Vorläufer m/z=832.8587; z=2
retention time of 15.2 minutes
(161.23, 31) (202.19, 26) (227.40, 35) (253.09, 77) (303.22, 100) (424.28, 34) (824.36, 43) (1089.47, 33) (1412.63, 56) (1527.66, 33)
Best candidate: HDASDFETNTEDKR, weak
Observed mass: 1663.703 Da
Fragment assignments:
- 303.22: y2
- 253.09: b2
- 1412.63: y12
- 824.36: parent-NH3(2+)
- 1527.66: y13

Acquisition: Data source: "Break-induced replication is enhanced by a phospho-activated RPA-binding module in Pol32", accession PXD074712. Organisms in this study: Escherichia coli and Saccharomyces cerevisiae. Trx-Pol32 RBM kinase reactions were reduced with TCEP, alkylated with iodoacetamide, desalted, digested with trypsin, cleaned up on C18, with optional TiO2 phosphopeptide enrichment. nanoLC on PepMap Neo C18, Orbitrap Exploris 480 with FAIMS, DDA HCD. Sample conditions: material: recombinant Trx-Pol32 RBM (aa 248-264) fusion protein expressed in E. coli; treatment: in vitro kinase reaction with TAP-tagged Rim11. The sample was digested using trypsin. MS2 spectra: HCD, acquired on Orbitrap Exploris 480.